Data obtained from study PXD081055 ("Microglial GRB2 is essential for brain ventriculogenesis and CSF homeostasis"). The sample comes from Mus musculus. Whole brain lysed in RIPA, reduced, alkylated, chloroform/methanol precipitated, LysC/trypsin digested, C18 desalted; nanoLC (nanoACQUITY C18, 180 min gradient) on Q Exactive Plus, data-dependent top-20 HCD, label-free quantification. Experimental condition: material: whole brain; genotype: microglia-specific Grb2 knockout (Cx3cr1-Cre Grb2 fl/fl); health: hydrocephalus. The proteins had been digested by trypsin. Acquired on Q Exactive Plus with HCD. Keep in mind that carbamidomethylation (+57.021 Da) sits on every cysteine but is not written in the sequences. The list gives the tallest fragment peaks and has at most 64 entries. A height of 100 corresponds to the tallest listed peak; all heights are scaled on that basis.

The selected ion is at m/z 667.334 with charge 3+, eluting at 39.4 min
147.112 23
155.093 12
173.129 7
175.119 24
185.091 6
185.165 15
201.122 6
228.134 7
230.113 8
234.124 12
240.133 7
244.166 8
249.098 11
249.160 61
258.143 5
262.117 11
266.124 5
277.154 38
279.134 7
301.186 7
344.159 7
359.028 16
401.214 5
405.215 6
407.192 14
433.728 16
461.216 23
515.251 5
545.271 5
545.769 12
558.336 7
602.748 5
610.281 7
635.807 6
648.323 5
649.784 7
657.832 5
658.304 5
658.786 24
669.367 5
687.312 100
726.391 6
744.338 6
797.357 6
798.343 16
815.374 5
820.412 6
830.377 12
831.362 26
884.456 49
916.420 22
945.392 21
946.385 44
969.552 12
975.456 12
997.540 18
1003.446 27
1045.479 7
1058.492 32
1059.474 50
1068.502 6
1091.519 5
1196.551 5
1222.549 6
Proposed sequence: RPSVTQGTGLSTQPECGPK [99%]
Calculated mass: 1998.9793 Da | Bond coverage: 11 of 18 | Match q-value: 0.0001 | Measured neutral mass: 1998.980 Da | Residues the ladder does not order: R1-Q6, T8-G9, P14-E15
Peak identities: y6 687.31 | b9 884.46 | y9 1003.45 | y1 147.11 | y4 461.22 | y8 916.42 | b10 997.54 | b9-H2O++ 433.73 | y7-NH3 798.34 | y2 244.17 | y6++ 344.16 | int. GLS-H2O 240.13 | y3 301.19 | b7 726.39 | y7-H2O 797.36 | b8-H2O++ 405.22 | b6 669.37 | int. GLS 258.14 | y7 815.37